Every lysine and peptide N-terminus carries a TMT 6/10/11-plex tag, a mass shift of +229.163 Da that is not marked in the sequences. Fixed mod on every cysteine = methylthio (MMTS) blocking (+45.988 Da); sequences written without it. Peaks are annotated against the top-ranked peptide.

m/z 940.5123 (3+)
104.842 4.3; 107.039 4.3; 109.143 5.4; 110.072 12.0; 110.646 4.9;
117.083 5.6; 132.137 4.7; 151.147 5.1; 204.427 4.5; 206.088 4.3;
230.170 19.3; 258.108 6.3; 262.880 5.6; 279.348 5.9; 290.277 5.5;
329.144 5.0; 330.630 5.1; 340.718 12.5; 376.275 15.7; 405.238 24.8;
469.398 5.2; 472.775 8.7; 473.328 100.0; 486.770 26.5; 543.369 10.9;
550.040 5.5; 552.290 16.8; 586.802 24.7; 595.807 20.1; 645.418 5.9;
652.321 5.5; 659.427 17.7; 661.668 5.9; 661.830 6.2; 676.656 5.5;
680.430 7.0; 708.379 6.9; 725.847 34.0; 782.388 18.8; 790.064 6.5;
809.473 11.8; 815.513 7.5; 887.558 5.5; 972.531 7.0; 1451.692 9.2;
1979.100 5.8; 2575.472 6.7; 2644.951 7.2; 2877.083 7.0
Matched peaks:
  376.28 y1 +K
  473.33 y2 +P
  659.43 y4 +SV
  815.51 y6 +GV
  543.37 b3 +LSL
  680.43 b4 +H
  340.72 b4^2+
  809.47 b5 +E
  405.24 b5^2+
  972.53 b6 +Y
  486.77 b6^2+
  552.29 b7^2+ +M
  595.81 b8^2+ +S
  725.85 b10^2+ +ME
  782.39 b11^2+ +L
  586.80 b8-H2O^2+
  652.32 b9-H2O^2+
  258.11 int(QE)
  329.14 int(QEA)
  110.07 imm(H)
  230.17 intact tag
Suggested sequence: LSLHEYMSMELLQEAGVSVPK - 0.99
PTMs: only the fixed ones
Precursor mass error: +4.8 ppm
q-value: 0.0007
Protein match: Succinate--CoA ligase [ADP-forming] subunit beta, mitochondrial (SUCLA2, G1U276)
Position in protein: 131-151
Species: Oryctolagus cuniculus
Observed mass: 2818.515 Da
Order not fixed by the main ion series: L1-L3, M9-E10, L12-A15, G16-V17, S18-V19

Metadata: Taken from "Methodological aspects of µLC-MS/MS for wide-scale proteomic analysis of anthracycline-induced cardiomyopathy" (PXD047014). Taxonomy: Oryctolagus cuniculus. Sample details: strain: New Zealand White; material: left ventricular myocardium; tmt channels: daunorubicin-treated and saline control, 3 animals each. Protease used: trypsin. Run on Q Exactive, fragmented with HCD.